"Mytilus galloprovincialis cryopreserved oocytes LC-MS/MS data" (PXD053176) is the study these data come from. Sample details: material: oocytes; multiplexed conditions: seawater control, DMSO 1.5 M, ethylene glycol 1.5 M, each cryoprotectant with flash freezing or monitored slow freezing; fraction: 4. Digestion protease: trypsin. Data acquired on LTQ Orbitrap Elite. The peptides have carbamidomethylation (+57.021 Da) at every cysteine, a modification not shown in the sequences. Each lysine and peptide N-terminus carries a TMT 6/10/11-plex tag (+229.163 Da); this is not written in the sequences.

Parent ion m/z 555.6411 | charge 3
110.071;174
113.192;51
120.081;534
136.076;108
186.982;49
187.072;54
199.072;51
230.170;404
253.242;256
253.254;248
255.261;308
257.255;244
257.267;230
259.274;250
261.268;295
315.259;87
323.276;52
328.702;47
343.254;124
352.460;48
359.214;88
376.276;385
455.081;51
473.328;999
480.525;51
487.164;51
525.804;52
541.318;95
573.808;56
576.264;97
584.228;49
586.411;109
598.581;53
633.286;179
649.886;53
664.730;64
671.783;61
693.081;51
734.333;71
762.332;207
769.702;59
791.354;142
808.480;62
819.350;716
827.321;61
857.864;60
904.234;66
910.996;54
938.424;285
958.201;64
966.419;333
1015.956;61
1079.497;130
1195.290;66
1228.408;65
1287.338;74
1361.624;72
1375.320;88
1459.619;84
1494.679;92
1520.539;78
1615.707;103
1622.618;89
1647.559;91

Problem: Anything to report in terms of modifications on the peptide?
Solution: No modifications to list.

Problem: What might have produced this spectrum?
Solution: EGCGEGFIIPK [0.99]

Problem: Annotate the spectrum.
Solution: 473.328 -> y2+ | 819.350 -> b6+ | 120.081 -> immonium F | 230.170 -> intact tag | 376.276 -> y1+ | 966.419 -> b7+ | 938.424 -> a7+ | 762.332 -> b5+ | 633.286 -> b4+ | 791.354 -> a6+ | 1079.497 -> b8+ | 586.411 -> y3+ | 576.264 -> b3+ | 359.214 -> b1+ | 734.333 -> a5+ | 187.072 -> internal GE

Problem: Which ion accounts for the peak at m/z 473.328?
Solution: The peak at m/z 473.328 comes from y2+, that is, the last 2 residues (PK), charge 1+.

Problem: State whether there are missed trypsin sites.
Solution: No missed sites.